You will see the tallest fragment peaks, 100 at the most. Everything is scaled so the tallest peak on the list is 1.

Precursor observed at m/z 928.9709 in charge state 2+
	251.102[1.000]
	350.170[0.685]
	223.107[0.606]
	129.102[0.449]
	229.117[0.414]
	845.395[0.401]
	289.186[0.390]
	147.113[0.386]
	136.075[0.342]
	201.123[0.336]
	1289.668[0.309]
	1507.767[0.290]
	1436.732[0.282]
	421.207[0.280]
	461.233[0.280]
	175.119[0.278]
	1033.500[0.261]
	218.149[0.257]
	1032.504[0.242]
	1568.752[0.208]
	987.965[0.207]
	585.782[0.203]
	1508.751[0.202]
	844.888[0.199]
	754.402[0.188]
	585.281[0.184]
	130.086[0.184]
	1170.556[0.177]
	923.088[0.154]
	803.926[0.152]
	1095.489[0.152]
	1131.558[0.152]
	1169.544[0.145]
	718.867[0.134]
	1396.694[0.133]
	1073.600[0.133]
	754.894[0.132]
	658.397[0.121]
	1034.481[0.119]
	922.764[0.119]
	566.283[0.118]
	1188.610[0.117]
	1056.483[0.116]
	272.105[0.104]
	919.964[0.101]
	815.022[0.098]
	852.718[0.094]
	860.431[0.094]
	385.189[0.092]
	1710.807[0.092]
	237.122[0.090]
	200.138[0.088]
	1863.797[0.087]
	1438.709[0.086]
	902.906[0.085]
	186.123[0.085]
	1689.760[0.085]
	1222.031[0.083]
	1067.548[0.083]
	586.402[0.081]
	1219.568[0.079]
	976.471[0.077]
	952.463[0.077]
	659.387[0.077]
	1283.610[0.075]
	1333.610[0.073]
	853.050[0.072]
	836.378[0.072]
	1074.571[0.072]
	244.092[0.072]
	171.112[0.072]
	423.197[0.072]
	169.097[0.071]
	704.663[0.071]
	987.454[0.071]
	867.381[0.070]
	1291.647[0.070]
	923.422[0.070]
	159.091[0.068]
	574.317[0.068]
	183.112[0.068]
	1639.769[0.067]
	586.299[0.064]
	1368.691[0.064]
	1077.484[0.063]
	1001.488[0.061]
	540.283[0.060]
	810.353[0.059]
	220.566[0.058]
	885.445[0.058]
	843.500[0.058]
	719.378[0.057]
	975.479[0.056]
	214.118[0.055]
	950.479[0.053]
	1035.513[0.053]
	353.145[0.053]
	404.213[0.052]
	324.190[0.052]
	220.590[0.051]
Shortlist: {"SYVAFTDTERLIGDAAK": "99%"}
Mods: none | Theoretical neutral mass: 1855.9316 Da | Precursor mass error: -2.3 ppm | Matched intensity: 54% | Precursor neutral mass: 1855.927 Da | Specificity: one end was not made by the enzyme | Residues the ladder does not order: T8-E9
Labelled peaks: 129.102: y1-H2O+; 130.086: y1-NH3+; 136.075: imm Y; 147.113: y1+; 171.112: internal VA; 200.138: y2-H2O+; 201.123: y2-NH3+; 218.149: y2+; 223.107: a2+; 244.092: internal GDA; 251.102: b2+; 289.186: y3+; 350.170: b3+; 404.213: y4+; 421.207: b4+; 461.233: y5+; 574.317: y6+; 585.782: b10++; 586.299: y11-NH3++; 718.867: y13++; 803.926: y15++; 843.500: y8+; 867.381: b8-H2O+; 885.445: y16++; 919.964: p-H2O++; 1073.600: y10+; 1170.556: b10+; 1188.610: y11+; 1283.610: b11+; 1289.668: y12+; 1396.694: b12+; 1436.732: y13+; 1507.767: y14+; 1568.752: b14+; 1639.769: b15+; 1710.807: b16+

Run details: Biological source: Homo sapiens. Recorded for this sample: strain: HEK293; material: cell lysate; extract: GFP-Trap affinity pull-down. Proteolysis was carried out with trypsin. The instrument was Q Exactive HF-X, and the fragmentation method was HCD.